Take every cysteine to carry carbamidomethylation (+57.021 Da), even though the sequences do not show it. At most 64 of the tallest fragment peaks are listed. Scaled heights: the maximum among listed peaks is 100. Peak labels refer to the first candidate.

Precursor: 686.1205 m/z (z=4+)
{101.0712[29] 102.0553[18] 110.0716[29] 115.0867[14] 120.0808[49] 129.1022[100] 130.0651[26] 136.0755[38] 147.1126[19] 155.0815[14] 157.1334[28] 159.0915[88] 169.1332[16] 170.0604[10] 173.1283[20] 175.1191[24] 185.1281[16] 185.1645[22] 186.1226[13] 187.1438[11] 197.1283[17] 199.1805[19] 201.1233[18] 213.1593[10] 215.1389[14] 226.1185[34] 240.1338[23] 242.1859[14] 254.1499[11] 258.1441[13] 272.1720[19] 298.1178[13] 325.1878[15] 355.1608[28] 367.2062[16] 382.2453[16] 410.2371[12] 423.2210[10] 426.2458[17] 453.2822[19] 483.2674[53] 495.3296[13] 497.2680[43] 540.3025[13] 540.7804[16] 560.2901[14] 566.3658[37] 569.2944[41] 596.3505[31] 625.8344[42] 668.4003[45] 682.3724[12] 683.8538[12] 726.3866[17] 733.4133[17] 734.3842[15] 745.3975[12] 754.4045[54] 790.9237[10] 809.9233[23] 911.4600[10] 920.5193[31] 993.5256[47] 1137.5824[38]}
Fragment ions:
ion	m/z
y1 +R	175.1191
y2 +P	272.1720
y4 +PG	426.2458
y5 +G	483.2674
y6 +L	596.3505
y7 +H	733.4133
y7++	367.2062
y9 +PY	993.5256
y9++	497.2680
y10++ +S	540.7804
y11 +G	1137.5824
y11++	569.2944
y12++ +L	625.8344
y13++ +L	682.3724
y15++ +GS	754.4045
b2 +LK	242.1859
b5 +GPV	495.3296
b6 +A	566.3658
b9 +PQE	920.5193
y11-H2O++	560.2901
y15-H2O++	745.3975
y16-NH3++	809.9233
GP internal	155.0815
PV-CO internal	169.1332
SL-CO internal	173.1283
KG internal	186.1226
PV internal	197.1283
SL internal	201.1233
PQ internal	226.1185
GSL-H2O internal	240.1338
GPV internal	254.1499
GSL internal	258.1441
GPVA internal	325.1878
PQE internal	355.1608
KGPV internal	382.2453
Imm-Q	101.0712
Imm-E	102.0553
Imm-H	110.0716
Imm-Y	136.0755
Imm-W	159.0915
Top hit: LKGPVAPQEWQGSLLGSPYHLGPGPR (confidence 99%)
PTMs: none; Source protein: Transferrin receptor protein 2 (TFR2, Q9UP52); Precursor neutral mass: 2740.453 Da; Order not fixed by the main ion series: L1-K2, G3-V5, P7-E9, W10-Q11, G12-S13, P18-Y19, P23-G24

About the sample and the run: The sample originates from Homo sapiens. Sample conditions: strain: primary erythroid progenitor (CFU-E) cells; material: whole cell lysate; clinical group: healthy donor; treatment: unstimulated, growth factor deprived; method: label-free LC-MS/MS, Q Exactive. Digestion of the proteins employed trypsin. Ion dissociation was performed by HCD.